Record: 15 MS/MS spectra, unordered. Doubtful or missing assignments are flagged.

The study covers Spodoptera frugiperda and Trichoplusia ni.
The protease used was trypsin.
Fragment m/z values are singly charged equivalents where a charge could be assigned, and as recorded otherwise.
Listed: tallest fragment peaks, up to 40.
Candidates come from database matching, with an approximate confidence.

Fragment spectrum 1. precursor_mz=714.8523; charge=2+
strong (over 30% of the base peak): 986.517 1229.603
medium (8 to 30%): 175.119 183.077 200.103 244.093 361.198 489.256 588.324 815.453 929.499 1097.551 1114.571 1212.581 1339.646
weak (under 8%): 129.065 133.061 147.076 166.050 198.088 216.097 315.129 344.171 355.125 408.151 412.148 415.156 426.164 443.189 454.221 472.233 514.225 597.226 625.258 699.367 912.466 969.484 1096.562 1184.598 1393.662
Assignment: AQN[Deamidated]QGNVQVQWR (prob. 99%)
Ions assigned: y1 (175.119); b2-NH3 (183.077); b2 (200.103); int(QN[Deamidated]-CO) (216.097); int(QN[Deamidated]) (244.093); b3 (315.129); y2-NH3 (344.171); y2 (361.198); int(N[Deamidated]QGN) (415.156); b4-NH3 (426.164); b4 (443.189); y3-NH3 (472.233); y3 (489.256); y4 (588.324); b6-NH3 (597.226); y6 (815.453); y7-NH3 (912.466); y7 (929.499); y8-NH3 (969.484); y8 (986.517); y9-NH3 (1097.551); y9 (1114.571); y10-NH3 (1212.581); y10 (1229.603)

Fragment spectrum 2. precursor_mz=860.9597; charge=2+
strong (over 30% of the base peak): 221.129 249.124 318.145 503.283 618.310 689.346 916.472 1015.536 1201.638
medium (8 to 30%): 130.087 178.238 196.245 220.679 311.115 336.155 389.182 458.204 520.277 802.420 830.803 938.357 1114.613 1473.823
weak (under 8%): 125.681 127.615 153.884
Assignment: TFSALSVVNLAN[Deamidated]NEIK (prob. 95%) / TFSALSVVNLANN[Deamidated]EIK (prob. 5%)
The doubt is over which residue is modified.
Ions assigned for the leading candidate: y1-NH3 (130.087); a2 (221.129); b2 (249.124); b3-H2O (318.145); b3 (336.155); b4-H2O (389.182); y4 (503.283); b5 (520.277); y5 (618.310); y6 (689.346); y8 (916.472); y9 (1015.536); y10 (1114.613); y11 (1201.638)

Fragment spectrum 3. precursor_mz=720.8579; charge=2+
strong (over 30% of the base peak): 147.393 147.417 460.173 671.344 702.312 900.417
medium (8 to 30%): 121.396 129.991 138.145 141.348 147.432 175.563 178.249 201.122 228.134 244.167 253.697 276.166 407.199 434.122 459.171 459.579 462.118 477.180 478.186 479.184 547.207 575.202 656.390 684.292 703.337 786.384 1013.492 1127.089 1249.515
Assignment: INEALNN[Deamidated]PPTSGGR (prob. 85%) / something else (prob. 15%)
Ions assigned: b2 (228.134); y7 (671.344); y8 (786.384); y9 (900.417); y10 (1013.492)

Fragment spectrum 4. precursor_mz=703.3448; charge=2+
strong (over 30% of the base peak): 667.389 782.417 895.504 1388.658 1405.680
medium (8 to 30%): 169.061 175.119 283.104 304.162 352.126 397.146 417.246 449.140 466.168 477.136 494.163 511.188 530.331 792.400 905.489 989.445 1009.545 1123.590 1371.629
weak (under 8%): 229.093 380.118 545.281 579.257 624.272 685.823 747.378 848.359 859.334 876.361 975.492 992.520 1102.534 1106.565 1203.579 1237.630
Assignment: AN[Ammonia-loss]NNNIDHLLER (prob. 50%) / ANN[Ammonia-loss]NNIDHLLER (prob. 20%) / something else (prob. 30%)
The doubt is over which residue is modified.
Ions assigned for the leading candidate: b2 (169.061); y1 (175.119); int(NN) (229.093); b3 (283.104); y2 (304.162); b4-NH3 (380.118); b4 (397.146); y3 (417.246); b5-NH3 (494.163); b5 (511.188); y4 (530.331); b6 (624.272); y5 (667.389); y6 (782.417); b8-NH3 (859.334); b8 (876.361); y7 (895.504); b9 (989.445); y8-NH3 (992.520); y8 (1009.545); b10 (1102.534); y9-NH3 (1106.565); y9 (1123.590); y10 (1237.630); precursor (1405.680)

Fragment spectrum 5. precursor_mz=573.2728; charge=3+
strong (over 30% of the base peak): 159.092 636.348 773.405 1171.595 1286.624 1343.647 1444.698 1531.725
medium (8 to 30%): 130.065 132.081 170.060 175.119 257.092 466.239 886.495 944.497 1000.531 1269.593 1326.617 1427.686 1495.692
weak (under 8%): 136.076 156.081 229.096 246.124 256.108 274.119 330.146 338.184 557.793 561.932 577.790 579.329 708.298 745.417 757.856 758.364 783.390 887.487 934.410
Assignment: WSTGN[Deamidated]GNNLHGIQYR (prob. 95%)
Ions assigned: Imm-Y (136.076); Imm-W (159.092); y1 (175.119); a2 (246.124); b2-H2O (256.108); b2 (274.119); y2 (338.184); y3 (466.239); y9^2+ (557.793); y10-NH3^2+ (577.790); y4 (579.329); y5 (636.348); y14-NH3^2+ (757.856); y14-NH3^2+ iso1 (758.364); y6 (773.405); y7 (886.495); y8 (1000.531); y10 (1171.595); y11-NH3 (1269.593); y11 (1286.624); y12-NH3 (1326.617); y12 (1343.647); y13 (1444.698); y14 (1531.725)

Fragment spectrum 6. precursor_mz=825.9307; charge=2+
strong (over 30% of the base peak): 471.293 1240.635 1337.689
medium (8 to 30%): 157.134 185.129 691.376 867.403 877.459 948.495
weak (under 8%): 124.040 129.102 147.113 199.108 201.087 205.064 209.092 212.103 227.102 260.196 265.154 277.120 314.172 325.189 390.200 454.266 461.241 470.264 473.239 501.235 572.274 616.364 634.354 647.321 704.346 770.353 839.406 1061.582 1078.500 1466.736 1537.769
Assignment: IAEP[Oxidation]YIAWGYPNLK (prob. 70%) / something else (prob. 30%)
Ions assigned: y1-H2O (129.102); y1 (147.113); a2 (157.134); b2 (185.129); int(AE) (201.087); int(PN) (212.103); y2 (260.196); int(P[Oxidation]Y) (277.120); b3 (314.172); int(PNL) (325.189); int(P[Oxidation]YI) (390.200); y4-NH3 (454.266); int(P[Oxidation]YIA) (461.241); y4 (471.293); b5-H2O (572.274); y5 (634.354); int(P[Oxidation]YIAW) (647.321); y6 (691.376); y7 (877.459); y8 (948.495); y9 (1061.582); y11 (1337.689); y12 (1466.736); y13 (1537.769)

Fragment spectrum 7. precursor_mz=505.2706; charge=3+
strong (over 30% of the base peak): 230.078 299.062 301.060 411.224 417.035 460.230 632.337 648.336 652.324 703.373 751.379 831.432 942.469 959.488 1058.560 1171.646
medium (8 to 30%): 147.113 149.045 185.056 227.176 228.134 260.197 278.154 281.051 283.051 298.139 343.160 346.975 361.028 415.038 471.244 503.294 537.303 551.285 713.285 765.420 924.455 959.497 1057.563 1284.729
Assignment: NN[Deamidated]LLVQQAEEARK (prob. 60%) / N[Deamidated]NLLVQQAEEARK (prob. 35%)
The doubt is over which residue is modified.
Ions assigned for the leading candidate: y1 (147.113); int(LL) (227.176); int(VQ) (228.134); b2 (230.078); b3 (343.160); y8-H2O^2+ (471.244); y4 (503.294); b5-H2O (537.303); y5 (632.337); y6 (703.373); y7 (831.432); y8-NH3 (942.469); y8 (959.488); y9 (1058.560); y10 (1171.646); y11 (1284.729)

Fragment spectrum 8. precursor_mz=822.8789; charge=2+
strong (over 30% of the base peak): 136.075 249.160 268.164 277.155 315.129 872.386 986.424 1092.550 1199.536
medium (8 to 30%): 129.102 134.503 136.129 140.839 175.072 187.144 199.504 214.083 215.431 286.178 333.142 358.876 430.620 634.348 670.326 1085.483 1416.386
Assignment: SSGTINVNSDN[Deamidated]NFFK (prob. 50%) / SSGTINVNSDNN[Deamidated]FFK (prob. 45%)
The doubt is over which residue is modified.
Ions assigned for the leading candidate: y1-H2O (129.102); b2 (175.072); b3-H2O (214.083); y2-NH3 (277.155); b4-H2O (315.129); b4 (333.142); y5 (670.326); y7 (872.386); y8 (986.424); y9 (1085.483); y10 (1199.536)

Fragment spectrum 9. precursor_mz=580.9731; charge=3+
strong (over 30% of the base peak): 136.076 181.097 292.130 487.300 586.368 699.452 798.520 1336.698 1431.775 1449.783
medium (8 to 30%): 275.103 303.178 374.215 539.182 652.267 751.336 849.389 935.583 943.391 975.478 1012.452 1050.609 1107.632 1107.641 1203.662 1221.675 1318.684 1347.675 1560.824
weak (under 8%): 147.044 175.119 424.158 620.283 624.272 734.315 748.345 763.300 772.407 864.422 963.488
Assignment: YQLDNGN[Deamidated]HVIVLAAGR (prob. 60%) / YQLDN[Deamidated]GNHVIVLAAGR (prob. 40%)
The doubt is over which residue is modified.
Ions assigned for the leading candidate: Imm-Y (136.076); y1 (175.119); b2-NH3 (275.103); b2 (292.130); y3 (303.178); y4 (374.215); int(NGN[Deamidated]H) (424.158); y5 (487.300); y6 (586.368); y7 (699.452); y8 (798.520); y9 (935.583); b8 (943.391); y10 (1050.609); y11 (1107.632); y12 (1221.675); y13-H2O (1318.684); y13 (1336.698); y14-H2O (1431.775); y14 (1449.783); y15-NH3 (1560.824)

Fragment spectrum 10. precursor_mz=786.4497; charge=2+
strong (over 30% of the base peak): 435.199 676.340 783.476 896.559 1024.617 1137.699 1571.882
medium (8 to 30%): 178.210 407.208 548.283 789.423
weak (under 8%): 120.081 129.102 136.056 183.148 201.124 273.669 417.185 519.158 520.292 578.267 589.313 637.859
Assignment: IN[Ammonia-loss]SHLQLPSPIITR (prob. 35%) / something else (prob. 65%)
Ions assigned: b4-H2O (417.185); b4 (435.199); a5 (520.292); b5 (548.283); b6 (676.340); y7 (783.476); b7 (789.423); y8 (896.559); y9 (1024.617); y10 (1137.699); precursor (1571.882)

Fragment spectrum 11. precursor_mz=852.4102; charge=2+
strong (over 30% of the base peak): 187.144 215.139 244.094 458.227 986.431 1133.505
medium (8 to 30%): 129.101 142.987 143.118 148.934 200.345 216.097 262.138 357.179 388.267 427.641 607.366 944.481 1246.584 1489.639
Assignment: TLNEIFEETHLN[Deamidated]DK (prob. 85%) / something else (prob. 15%)
Ions assigned: y1-H2O (129.101); a2 (187.144); b2 (215.139); y2 (262.138); b4 (458.227); y8 (986.431); y9 (1133.505); y10 (1246.584)

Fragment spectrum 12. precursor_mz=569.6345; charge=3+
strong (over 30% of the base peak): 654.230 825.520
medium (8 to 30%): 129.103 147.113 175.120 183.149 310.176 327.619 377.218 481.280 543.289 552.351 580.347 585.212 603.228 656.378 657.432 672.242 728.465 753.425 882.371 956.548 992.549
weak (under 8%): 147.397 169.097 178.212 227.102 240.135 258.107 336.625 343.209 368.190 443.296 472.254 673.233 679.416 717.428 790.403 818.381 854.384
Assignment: HM[Oxidation]N[Deamidated]GQSPIPAAGAIVVK (prob. 80%) / something else (prob. 20%)
Ions assigned: y1-H2O (129.103); y1 (147.113); int(PA) (169.097); int(PAA) (240.135); b6-H2O^2+ (327.619); b6^2+ (336.625); int(PAAGAI) (481.280); b5 (585.212); b6-H2O (654.230); y7 (657.432); b6 (672.242); y8 (728.465); b8-CH4SO (818.381); y9 (825.520); a8 (854.384); b8 (882.371)

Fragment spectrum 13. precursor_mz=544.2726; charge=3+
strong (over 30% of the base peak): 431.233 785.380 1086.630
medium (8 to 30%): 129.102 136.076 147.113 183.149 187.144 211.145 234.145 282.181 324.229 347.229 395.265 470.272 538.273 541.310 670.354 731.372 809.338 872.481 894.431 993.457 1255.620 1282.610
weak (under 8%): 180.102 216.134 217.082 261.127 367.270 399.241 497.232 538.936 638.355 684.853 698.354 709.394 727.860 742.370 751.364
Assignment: RIEAAEDIAYQLSK and an aluminium ion in place of three protons (+23.958 Da), position not fixed by the fragments (prob. 90%)
Ions assigned: y1-H2O (129.102); Imm-Y (136.076); y1 (147.113); y2-H2O (216.134); y2 (234.145); y3 (347.229); b4 (470.272); b9^2+ (497.232); precursor-H2O^3+ (538.273); b5 (541.310); y5 (638.355); b6 (670.354); y6 (709.394); b7 (809.338); b9 (993.457)

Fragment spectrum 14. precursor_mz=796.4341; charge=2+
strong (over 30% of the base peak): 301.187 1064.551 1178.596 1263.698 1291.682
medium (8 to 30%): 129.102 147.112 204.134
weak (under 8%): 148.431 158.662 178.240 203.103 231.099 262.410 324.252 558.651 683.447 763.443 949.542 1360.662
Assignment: RPPTPLTWN[Deamidated]NLPGK (prob. 95%)
Ions assigned: y1-H2O (129.102); y1 (147.112); y2 (204.134); y3 (301.187); b7 (763.443); b9 (1064.551); b10 (1178.596); b11 (1291.682)

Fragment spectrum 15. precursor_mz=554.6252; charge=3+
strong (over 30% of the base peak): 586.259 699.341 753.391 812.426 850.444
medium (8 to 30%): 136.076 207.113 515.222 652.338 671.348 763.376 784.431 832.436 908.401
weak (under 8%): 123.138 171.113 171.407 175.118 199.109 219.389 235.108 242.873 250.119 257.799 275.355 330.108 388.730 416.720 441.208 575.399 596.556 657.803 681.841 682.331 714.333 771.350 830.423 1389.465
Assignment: RENN[Deamidated]AILPTGGSIYR (prob. 60%) / REN[Deamidated]NAILPTGGSIYR (prob. 40%)
The doubt is over which residue is modified.
Ions assigned for the leading candidate: Imm-Y (136.076); int(PT-CO) (171.113); y1 (175.118); int(PT) (199.109); y8-H2O^2+ (416.720); b4 (515.222); b5 (586.259); y6 (652.338); a6 (671.348); b6 (699.341); y7 (753.391); a7 (784.431); b7 (812.426); y8-H2O (832.436); y8 (850.444)